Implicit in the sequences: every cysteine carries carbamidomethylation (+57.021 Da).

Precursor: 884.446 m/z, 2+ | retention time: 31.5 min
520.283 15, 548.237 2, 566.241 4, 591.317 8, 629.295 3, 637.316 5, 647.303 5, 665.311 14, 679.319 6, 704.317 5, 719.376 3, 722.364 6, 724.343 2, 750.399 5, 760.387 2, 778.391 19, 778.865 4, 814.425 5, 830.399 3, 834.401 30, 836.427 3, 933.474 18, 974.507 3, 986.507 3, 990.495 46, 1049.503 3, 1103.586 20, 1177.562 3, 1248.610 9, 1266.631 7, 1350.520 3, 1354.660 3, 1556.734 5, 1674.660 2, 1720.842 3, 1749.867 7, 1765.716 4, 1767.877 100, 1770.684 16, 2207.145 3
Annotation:
m/z 520.28: y4
m/z 591.32: y5
m/z 637.32: a6
m/z 647.30: b6-18
m/z 665.31: b6
m/z 719.38: y6
m/z 750.40: a7
m/z 760.39: b7-18
m/z 778.39: b7
m/z 834.40: y7
m/z 933.47: y8
m/z 990.50: y9
m/z 1049.50: b10
m/z 1103.59: y10
m/z 1177.56: b11
m/z 1248.61: b12
m/z 1266.63: y11
m/z 1767.88: parent
Likeliest peptide: LVSDSYLGVDQAPTFR (99%)
Theoretical neutral mass: 1766.8839 Da
Explained intensity: 77%
Backbone bonds with an ion: 8 of 15
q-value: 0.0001
Precursor neutral mass: 1766.877 Da
Order not shown by the fragments: L1-S5, P13-R16

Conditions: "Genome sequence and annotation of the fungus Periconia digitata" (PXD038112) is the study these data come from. The specimen is from Periconia digitata. Experimental condition: strain: Y3 (CNCM I-4278); material: mycelium. The protein sample was treated with trypsin for digestion. Data were collected on timsTOF Pro.